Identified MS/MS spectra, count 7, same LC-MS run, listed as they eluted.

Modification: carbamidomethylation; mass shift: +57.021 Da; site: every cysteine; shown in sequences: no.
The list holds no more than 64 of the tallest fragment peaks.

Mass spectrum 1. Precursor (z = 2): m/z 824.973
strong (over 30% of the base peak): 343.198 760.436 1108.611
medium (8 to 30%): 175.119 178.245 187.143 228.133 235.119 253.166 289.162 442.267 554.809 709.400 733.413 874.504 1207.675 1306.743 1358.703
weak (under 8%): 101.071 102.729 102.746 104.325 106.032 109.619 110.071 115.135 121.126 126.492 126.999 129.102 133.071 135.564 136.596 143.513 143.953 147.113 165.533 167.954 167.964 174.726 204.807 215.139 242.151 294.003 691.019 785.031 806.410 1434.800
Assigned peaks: [(175.119, "y_1"), (874.504, "y_7"), (1108.611, "y_9"), (554.809, "y_9^2+"), (1207.675, "y_10"), (1306.743, "y_11"), (1434.800, "y_12"), (215.139, "b_2"), (343.198, "b_3"), (442.267, "b_4"), (709.400, "y_12-NH3^2+"), (187.143, "a_2"), (228.133, "int. QV"), (235.119, "int. PH"), (242.151, "int. IQ"), (101.071, "imm. Q"), (110.071, "imm. H")]
Potential peptides: {"TIQVVPHITDEIKR": "90%"}
Modifications: none | Theoretical neutral mass: 1647.9308 Da | Explained intensity: 53% | Source protein: CTP synthase (pyrG, A0A2A6EDT4)

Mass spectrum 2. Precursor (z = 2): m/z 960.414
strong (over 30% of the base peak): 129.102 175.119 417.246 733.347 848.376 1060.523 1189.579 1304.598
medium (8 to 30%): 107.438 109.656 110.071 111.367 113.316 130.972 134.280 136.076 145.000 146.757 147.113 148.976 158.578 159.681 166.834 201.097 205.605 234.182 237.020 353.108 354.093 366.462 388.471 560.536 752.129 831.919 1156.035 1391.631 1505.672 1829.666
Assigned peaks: [(175.119, "y_1"), (417.246, "y_3"), (733.347, "y_6"), (848.376, "y_7"), (1060.523, "y_9"), (1189.579, "y_10"), (1304.598, "y_11"), (1391.631, "y_12"), (1505.672, "y_13")]
Potential peptides: {"DGQNNSDEVLDSNDLER": "99%"}
Modifications: none | Theoretical neutral mass: 1918.8141 Da | Explained intensity: 45%

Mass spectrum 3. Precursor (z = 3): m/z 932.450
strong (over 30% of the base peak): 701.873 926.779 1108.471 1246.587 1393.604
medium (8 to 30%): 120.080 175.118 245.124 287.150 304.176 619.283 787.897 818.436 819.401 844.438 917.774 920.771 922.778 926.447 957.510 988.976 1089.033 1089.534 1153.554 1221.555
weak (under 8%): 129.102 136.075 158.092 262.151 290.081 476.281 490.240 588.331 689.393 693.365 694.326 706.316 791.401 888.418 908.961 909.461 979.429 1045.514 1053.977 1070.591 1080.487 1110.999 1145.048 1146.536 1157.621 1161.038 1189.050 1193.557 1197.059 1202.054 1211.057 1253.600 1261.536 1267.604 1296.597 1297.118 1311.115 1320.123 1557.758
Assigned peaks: [(175.118, "y_1"), (262.151, "y_2"), (476.281, "y_4"), (689.393, "y_6"), (818.436, "y_7"), (701.873, "y_12^2+"), (787.897, "y_14^2+"), (844.438, "y_15^2+"), (908.961, "y_16^2+"), (988.976, "y_17^2+"), (1045.514, "y_18^2+"), (1089.033, "y_19^2+"), (1153.554, "y_20^2+"), (1246.587, "y_22^2+"), (304.176, "b_2"), (490.240, "b_4"), (619.283, "b_5"), (706.316, "b_6"), (819.401, "b_7"), (979.429, "b_8"), (1108.471, "b_9"), (1221.555, "b_10"), (1393.604, "b_12"), (1053.977, "b_18^2+"), (1110.999, "b_19^2+"), (1211.057, "b_21^2+"), (1267.604, "b_22^2+"), (1311.115, "b_23^2+"), (158.092, "y_1-NH3"), (245.124, "y_2-NH3"), (957.510, "y_8-NH3"), (1070.591, "y_9-NH3"), (1157.621, "y_10-NH3"), (693.365, "y_12-NH3^2+"), (1557.758, "y_14-NH3"), (1145.048, "y_20-NH3^2+"), (287.150, "b_2-NH3"), (1202.054, "b_21-H2O^2+"), (791.401, "a_7"), (1193.557, "a_10"), (926.447, "precursor-H2O^3+"), (926.779, "precursor-NH3^3+"), (290.081, "int. CE"), (120.080, "imm. F"), (909.461, "y_16^2+ iso1"), (1089.534, "y_19^2+ iso1")]
Potential peptides: {"FRGEESLCEIGDNNSIRENVTISR": "99%"}
Modifications: only the fixed ones | Theoretical neutral mass: 2794.3304 Da | Explained intensity: 85%

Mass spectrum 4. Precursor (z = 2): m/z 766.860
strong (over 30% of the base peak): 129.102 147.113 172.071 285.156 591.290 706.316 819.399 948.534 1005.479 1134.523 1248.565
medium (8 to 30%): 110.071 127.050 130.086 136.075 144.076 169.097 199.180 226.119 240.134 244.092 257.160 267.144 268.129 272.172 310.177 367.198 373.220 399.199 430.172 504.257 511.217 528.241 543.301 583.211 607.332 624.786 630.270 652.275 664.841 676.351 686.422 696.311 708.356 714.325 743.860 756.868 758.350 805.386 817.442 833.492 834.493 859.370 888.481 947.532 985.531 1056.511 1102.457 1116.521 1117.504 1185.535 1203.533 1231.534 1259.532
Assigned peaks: [(147.113, "y_1"), (310.177, "y_2"), (367.198, "y_3"), (504.257, "y_4"), (591.290, "y_5"), (706.316, "y_6"), (819.399, "y_7"), (1005.479, "y_8"), (1134.523, "y_9"), (1248.565, "y_10"), (624.786, "y_10^2+"), (172.071, "b_2"), (285.156, "b_3"), (399.199, "b_4"), (528.241, "b_5"), (714.325, "b_6"), (129.102, "y_1-H2O"), (130.086, "y_1-NH3"), (1116.521, "y_9-H2O"), (1117.504, "y_9-NH3"), (1231.534, "y_10-NH3"), (267.144, "b_3-H2O"), (268.129, "b_3-NH3"), (511.217, "b_5-NH3"), (696.311, "b_6-H2O"), (144.076, "a_2"), (257.160, "a_3"), (758.350, "precursor-NH3^2+"), (244.092, "int. NE"), (430.172, "int. NEW"), (110.071, "imm. H"), (136.075, "imm. Y")]
Potential peptides: {"NGINEWLDSHGYK": "99%"}
Modifications: none | Theoretical neutral mass: 1531.7056 Da | Explained intensity: 68% | Source protein: Dihydroorotate dehydrogenase (pyrD, A0A2G9IET6)

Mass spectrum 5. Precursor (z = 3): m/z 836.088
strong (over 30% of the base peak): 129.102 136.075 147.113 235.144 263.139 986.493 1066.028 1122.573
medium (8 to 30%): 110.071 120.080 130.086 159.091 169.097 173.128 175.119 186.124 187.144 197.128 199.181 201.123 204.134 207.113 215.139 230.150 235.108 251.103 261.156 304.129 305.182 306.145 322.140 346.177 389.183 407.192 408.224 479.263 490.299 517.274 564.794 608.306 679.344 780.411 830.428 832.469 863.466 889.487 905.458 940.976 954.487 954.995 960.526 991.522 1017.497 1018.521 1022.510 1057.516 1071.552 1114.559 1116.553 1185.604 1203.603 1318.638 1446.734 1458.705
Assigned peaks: [(147.113, "y_1"), (204.134, "y_2"), (261.156, "y_3"), (408.224, "y_4"), (479.263, "y_5"), (608.306, "y_6"), (679.344, "y_7"), (863.466, "y_9"), (991.522, "y_10"), (564.794, "y_11^2+"), (1185.604, "y_12"), (1458.705, "y_14"), (986.493, "y_19^2+"), (235.108, "b_2"), (306.145, "b_3"), (407.192, "b_4"), (129.102, "y_1-H2O"), (130.086, "y_1-NH3"), (186.124, "y_2-H2O"), (389.183, "b_4-H2O"), (517.274, "b_5-H2O"), (905.458, "b_17-H2O^2+"), (940.976, "b_18-H2O^2+"), (1114.559, "b_21-H2O^2+"), (207.113, "a_2"), (230.150, "int. TK"), (110.071, "imm. H"), (120.080, "imm. F"), (136.075, "imm. Y")]
Potential peptides: {"YAATKPM[Oxidation]LGVCLGHQAIAEAFGGK": "99%"}
Modifications: oxidation on M7 | Theoretical neutral mass: 2505.2508 Da | Explained intensity: 50%

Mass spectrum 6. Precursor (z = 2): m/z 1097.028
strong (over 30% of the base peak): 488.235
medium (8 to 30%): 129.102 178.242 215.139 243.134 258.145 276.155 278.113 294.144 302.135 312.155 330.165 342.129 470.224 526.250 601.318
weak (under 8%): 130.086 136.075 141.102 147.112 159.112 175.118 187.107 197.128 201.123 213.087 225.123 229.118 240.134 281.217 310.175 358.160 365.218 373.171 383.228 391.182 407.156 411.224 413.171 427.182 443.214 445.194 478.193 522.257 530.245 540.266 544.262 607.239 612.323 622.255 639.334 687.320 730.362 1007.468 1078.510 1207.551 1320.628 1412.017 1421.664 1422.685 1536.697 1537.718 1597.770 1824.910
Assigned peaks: [(147.112, "y_1"), (276.155, "y_2"), (391.182, "y_3"), (488.235, "y_4"), (601.318, "y_5"), (730.362, "y_6"), (1007.468, "y_8"), (1078.510, "y_9"), (1207.551, "y_10"), (1320.628, "y_11"), (1536.697, "y_13"), (243.134, "b_2"), (330.165, "b_3"), (544.262, "b_5"), (129.102, "y_1-H2O"), (130.086, "y_1-NH3"), (258.145, "y_2-H2O"), (373.171, "y_3-H2O"), (470.224, "y_4-H2O"), (225.123, "b_2-H2O"), (312.155, "b_3-H2O"), (411.224, "b_4-H2O"), (526.250, "b_5-H2O"), (639.334, "b_6-H2O"), (215.139, "a_2"), (159.112, "int. SV-CO"), (187.107, "int. SV"), (201.123, "int. LS"), (213.087, "int. PD"), (229.118, "int. DL"), (278.113, "int. NY"), (302.135, "int. SVD"), (342.129, "int. PDE"), (407.156, "int. NYE"), (443.214, "int. VDLD"), (445.194, "int. DLDT"), (478.193, "int. EANY"), (136.075, "imm. Y")]
Potential peptides: {"ELSVDLDTLEANYEIPDEK": "99%"}
Modifications: none | Theoretical neutral mass: 2192.0372 Da | Explained intensity: 77% | Source protein: DNA topoisomerase 1 (topA, A0A2D3L6X6)

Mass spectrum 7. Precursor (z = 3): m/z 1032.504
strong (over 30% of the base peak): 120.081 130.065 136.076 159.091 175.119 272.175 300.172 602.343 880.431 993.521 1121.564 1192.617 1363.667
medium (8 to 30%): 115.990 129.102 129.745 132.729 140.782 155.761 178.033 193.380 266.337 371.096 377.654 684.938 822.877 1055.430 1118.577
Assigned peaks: [(175.119, "y_1"), (602.343, "y_4"), (880.431, "y_6"), (993.521, "y_7"), (1121.564, "y_8"), (1192.617, "y_9"), (1118.577, "y_18^2+"), (300.172, "b_2"), (272.175, "a_2"), (120.081, "imm. F"), (136.076, "imm. Y"), (159.091, "imm. W")]
Potential peptides: {"WLCTSPDPVKDQTDFLAQIYDWQLR": "90%"}
Modifications: only the fixed ones | Theoretical neutral mass: 3094.4859 Da | Explained intensity: 62%

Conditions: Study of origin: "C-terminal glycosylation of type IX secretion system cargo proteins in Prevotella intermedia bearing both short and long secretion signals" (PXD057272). Taxonomy: Prevotella intermedia ATCC 25611 = DSM 20706. The sample: strain: ATCC 25611; medium: brain-heart infusion and tryptic soy broth with hemin, vitamin K and cysteine; time: 24 h growth. The proteins were cleaved with trypsin. MS instrument: Orbitrap Fusion Lumos.